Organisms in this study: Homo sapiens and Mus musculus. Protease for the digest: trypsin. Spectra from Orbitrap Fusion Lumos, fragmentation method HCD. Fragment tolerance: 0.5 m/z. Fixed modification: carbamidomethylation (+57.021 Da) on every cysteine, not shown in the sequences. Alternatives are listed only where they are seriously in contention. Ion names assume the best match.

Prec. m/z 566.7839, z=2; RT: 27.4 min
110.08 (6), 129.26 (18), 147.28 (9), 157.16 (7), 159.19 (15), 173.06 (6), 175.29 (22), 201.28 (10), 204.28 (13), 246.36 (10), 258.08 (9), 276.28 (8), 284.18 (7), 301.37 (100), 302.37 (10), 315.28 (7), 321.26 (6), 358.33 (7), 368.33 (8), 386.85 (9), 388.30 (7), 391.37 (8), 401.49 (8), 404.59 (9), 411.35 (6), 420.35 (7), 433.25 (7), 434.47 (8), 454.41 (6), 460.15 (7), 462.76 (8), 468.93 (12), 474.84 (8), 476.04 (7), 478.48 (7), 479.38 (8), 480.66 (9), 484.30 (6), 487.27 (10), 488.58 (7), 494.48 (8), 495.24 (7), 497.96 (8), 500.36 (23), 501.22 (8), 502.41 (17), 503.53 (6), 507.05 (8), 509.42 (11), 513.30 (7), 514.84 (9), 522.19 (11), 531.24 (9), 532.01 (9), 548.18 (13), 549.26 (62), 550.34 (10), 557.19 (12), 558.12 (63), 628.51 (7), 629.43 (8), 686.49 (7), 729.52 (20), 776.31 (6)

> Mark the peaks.
147.28: y1 +K, 204.28: y2 +G, 301.37: y3 +P, 500.36: y5 +AQ, 628.51: y6 +Q, 729.52: y7 +T, 159.19: b2 +TG, 246.36: b3 +S, 129.26: y1-H2O, 411.35: y4-H2O, 315.28: b4-H2O, 487.27: b6-H2O, 686.49: b8-H2O, 558.12: precursor-H2O++, 501.22: y5 isotope

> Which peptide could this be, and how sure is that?
TGSSATQAQPGK
How sure: 99%
Alternative assignments: -

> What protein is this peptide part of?
Treacle protein (Tcof1, O08784, Mus musculus), residues 807 to 818.

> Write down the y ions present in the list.
y1, y2, y3, y5, y6 and y7.

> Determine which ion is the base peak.
Identity of m/z 301.37: y3 - the last 3 residues (PGK), charge 1+.

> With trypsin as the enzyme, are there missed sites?
It has none.